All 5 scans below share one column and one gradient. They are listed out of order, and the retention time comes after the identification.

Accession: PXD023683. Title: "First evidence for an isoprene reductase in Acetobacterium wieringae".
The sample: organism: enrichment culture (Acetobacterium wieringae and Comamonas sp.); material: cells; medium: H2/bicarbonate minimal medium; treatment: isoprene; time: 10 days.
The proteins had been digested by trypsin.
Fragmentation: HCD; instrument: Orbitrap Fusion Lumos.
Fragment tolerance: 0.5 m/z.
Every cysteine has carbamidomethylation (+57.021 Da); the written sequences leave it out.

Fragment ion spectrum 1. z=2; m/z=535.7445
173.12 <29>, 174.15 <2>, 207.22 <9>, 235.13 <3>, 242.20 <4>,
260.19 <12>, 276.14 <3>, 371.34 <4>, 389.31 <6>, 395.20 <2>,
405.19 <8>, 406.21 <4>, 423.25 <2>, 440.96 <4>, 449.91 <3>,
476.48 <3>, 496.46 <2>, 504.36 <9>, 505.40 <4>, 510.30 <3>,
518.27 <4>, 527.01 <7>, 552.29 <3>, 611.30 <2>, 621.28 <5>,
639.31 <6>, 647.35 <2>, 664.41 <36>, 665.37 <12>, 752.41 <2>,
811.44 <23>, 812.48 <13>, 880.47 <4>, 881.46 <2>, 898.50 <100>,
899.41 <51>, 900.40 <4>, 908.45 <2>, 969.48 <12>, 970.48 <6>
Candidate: TASFCDELK (high)
Ion assignments: 173.12 (b2); 260.19 (b3 or y2); 371.34 (y3-H2O); 449.91 (y7²⁺); 504.36 (y4); 647.35 (y5-NH3); 664.41 (y5); 665.37 (y5 13C); 811.44 (y6); 812.48 (y6 13C); 880.47 (y7-H2O); 898.50 (y7); 899.41 (y7 13C); 969.48 (y8); 970.48 (y8 13C)
Recorded at 29.0 min

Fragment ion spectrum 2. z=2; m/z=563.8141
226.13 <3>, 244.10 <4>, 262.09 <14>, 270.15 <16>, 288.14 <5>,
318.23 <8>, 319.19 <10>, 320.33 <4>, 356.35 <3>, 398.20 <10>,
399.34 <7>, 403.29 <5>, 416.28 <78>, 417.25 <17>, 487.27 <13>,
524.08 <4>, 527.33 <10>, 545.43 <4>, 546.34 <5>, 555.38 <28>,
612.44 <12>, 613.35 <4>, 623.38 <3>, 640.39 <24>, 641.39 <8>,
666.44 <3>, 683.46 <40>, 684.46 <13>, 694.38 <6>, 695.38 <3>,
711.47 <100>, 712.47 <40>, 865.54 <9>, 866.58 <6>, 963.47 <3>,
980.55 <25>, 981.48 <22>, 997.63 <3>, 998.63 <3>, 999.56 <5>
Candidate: RIEQLAPGDK (high)
Ion assignments: 262.09 (y2); 270.15 (b2); 319.19 (y3); 398.20 (y4-H2O); 416.28 (y4); 417.25 (y4 13C); 487.27 (y5); 527.33 (b4); 612.44 (a5); 623.38 (b5-NH3); 640.39 (b5); 641.39 (b5 13C); 683.46 (a6); 694.38 (b6-NH3); 695.38 (b6-NH3 13C); 711.47 (b6); 712.47 (b6 13C); 865.54 (b8); 866.58 (b8 13C); 963.47 (b9-NH3); 980.55 (b9)
Recorded at 24.2 min

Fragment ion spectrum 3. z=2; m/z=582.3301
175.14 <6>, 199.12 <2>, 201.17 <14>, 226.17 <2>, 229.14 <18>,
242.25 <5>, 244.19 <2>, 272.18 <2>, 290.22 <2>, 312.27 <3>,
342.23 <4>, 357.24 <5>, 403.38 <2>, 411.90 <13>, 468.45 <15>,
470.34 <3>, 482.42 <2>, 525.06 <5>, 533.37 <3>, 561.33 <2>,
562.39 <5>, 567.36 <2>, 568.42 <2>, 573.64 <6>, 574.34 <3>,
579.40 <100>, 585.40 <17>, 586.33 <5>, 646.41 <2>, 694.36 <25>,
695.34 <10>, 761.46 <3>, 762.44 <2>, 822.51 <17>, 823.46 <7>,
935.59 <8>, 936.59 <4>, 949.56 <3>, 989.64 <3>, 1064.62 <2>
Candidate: DLLKDPGLHR (high)
Ion assignments: 175.14 (y1); 201.17 (a2); 229.14 (b2); 312.27 (y2); 342.23 (b3); 411.90 (y7²⁺); 468.45 (y8²⁺); 470.34 (b4); 482.42 (y4); 525.06 (y9²⁺); 561.33 (y5-H2O); 562.39 (y5-NH3); 567.36 (b5-H2O); 579.40 (y5); 585.40 (b5); 586.33 (b5 13C); 694.36 (y6); 695.34 (y6 13C); 822.51 (y7); 823.46 (y7 13C); 935.59 (y8); 936.59 (y8 13C); 989.64 (b9)
Recorded at 27.5 min

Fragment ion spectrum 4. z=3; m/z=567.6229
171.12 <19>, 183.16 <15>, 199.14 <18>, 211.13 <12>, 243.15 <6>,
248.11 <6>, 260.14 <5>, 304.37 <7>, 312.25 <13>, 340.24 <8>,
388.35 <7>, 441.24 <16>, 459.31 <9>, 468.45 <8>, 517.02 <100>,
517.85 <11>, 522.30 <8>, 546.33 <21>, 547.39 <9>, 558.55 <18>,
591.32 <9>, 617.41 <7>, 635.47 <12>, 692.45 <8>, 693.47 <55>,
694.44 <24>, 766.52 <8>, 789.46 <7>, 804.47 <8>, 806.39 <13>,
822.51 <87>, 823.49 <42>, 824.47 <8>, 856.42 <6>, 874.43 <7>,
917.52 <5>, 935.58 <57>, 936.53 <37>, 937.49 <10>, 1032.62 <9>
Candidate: LALHSIMENTDDITK (high)
Ion assignments: 248.11 (y2); 459.31 (y4-NH3 or y8-H2O²⁺); 468.45 (y8²⁺); 522.30 (b5); 591.32 (y5); 617.41 (b6-H2O); 635.47 (b6); 692.45 (y6); 693.47 (y12-H2O²⁺); 766.52 (b7); 789.46 (y7-NH3); 806.39 (y7); 917.52 (y8-H2O); 935.58 (y8); 936.53 (y8 13C)
Recorded at 32.7 min

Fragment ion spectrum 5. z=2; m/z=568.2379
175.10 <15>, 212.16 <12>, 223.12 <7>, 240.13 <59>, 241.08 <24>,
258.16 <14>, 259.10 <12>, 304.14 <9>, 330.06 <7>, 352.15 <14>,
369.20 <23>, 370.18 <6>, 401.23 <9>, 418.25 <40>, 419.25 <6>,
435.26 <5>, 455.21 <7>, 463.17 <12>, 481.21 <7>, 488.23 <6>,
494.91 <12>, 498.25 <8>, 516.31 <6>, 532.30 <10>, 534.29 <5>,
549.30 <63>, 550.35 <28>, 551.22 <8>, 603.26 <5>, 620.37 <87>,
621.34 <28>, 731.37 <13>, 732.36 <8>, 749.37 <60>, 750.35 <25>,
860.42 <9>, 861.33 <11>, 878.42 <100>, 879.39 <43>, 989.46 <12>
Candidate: EQEEAMNER (high)
Ion assignments: 175.10 (y1); 240.13 (b2-H2O); 258.16 (b2); 304.14 (y2); 369.20 (b3-H2O); 401.23 (y3-NH3); 418.25 (y3); 419.25 (y3 13C); 488.23 (a4); 494.91 (y8-H2O²⁺); 498.25 (b4-H2O); 516.31 (b4); 532.30 (y4-NH3); 549.30 (y4); 550.35 (y4 13C); 603.26 (y5-NH3); 620.37 (y5); 621.34 (y5 13C); 731.37 (y6-H2O); 749.37 (y6); 750.35 (y6 13C); 860.42 (y7-H2O); 861.33 (y7-NH3); 878.42 (y7); 879.39 (y7 13C); 989.46 (y8-NH3)
Recorded at 21.2 min